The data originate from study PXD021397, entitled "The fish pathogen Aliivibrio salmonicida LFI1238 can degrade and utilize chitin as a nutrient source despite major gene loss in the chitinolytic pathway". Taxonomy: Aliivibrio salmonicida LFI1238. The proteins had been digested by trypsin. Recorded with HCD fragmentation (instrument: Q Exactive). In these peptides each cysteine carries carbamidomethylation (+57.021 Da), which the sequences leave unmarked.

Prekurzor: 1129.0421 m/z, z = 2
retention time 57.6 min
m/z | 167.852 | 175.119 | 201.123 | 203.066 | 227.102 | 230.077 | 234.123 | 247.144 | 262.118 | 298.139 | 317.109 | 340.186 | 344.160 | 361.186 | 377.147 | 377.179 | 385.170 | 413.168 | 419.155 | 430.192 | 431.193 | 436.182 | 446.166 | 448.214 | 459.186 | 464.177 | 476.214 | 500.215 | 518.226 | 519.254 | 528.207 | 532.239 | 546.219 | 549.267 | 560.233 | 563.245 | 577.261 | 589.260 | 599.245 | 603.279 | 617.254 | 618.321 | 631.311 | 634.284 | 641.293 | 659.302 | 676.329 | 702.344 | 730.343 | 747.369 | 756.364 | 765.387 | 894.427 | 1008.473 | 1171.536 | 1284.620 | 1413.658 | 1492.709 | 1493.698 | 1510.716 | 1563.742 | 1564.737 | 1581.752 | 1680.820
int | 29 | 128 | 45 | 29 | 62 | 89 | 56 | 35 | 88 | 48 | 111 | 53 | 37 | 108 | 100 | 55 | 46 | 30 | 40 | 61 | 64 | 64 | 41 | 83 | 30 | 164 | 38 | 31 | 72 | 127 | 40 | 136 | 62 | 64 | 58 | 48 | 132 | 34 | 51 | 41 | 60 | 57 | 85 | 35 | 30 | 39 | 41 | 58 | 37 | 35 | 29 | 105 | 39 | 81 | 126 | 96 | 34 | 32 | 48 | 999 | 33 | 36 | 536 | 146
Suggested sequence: LSDNFVAPELYNEFVAASDR - confident
Theoretical neutral mass: 2256.0699 Da | Precursor error: -0.1 ppm | Cleavages seen: 16 of 19 | Protein's organism: Aliivibrio salmonicida | Neutral mass: 2256.070 Da
Peak annotations: 175.12 -> y1 | 201.12 -> b2 | 203.07 -> internal SD | 227.10 -> internal PE | 230.08 -> internal DN | 234.12 -> internal NF-CO | 247.14 -> internal FV | 262.12 -> internal NF | 298.14 -> b3-H2O | 317.11 -> internal SDN | 340.19 -> internal PEL | 361.19 -> internal NFV | 377.15 -> internal DNF | 377.18 -> y3 | 413.17 -> b4-NH3 | 430.19 -> b4 | 431.19 -> y4-NH3 | 448.21 -> y4 | 464.18 -> internal SDNF | 476.21 -> internal DNFV | 519.25 -> y5 | 549.27 -> a5 | 560.23 -> b5-NH3 | 577.26 -> b5 | 618.32 -> y6 | 659.30 -> b6-NH3 | 676.33 -> b6 | 730.34 -> b7-NH3 | 747.37 -> b7 | 765.39 -> y7 | 894.43 -> y8 | 1008.47 -> y9 | 1171.54 -> y10 | 1284.62 -> y11 | 1413.66 -> y12 | 1493.70 -> y13-NH3 | 1510.72 -> y13 | 1563.74 -> y14-H2O | 1564.74 -> y14-NH3 | 1581.75 -> y14 | 1680.82 -> y15